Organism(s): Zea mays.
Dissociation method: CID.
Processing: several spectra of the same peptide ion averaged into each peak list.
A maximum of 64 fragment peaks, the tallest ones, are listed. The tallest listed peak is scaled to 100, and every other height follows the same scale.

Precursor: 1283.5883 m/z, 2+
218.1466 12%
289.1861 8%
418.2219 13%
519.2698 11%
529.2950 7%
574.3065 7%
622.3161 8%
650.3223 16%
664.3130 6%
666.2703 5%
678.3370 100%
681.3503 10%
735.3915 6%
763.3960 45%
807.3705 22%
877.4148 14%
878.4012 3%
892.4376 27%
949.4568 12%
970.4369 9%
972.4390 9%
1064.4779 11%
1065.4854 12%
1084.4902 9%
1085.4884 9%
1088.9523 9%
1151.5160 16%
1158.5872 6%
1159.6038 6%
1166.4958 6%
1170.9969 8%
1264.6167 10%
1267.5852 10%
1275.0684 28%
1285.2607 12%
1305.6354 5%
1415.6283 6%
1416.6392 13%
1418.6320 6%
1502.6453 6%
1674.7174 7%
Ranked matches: {"ILYEMLEGDSPFSNYEPYEAAK": 0.99}
PTMs: none
Explained intensity: 74%
Labelled peaks: 218.1466 y2, 289.1861 y3, 418.2219 y4, 678.3370 y6, 807.3705 y7, 970.4369 y8, 1084.4902 y9, 1415.6283 y12, 1502.6453 y13, 1674.7174 y15, 1088.9523 y19++, 519.2698 b4, 650.3223 b5, 763.3960 b6, 892.4376 b7, 949.4568 b8, 1064.4779 b9, 1151.5160 b10, 622.3161 a5, 735.3915 a6, 1275.0684 precursor-NH3++, 1065.4854 b9 isotope, 1085.4884 y9 isotope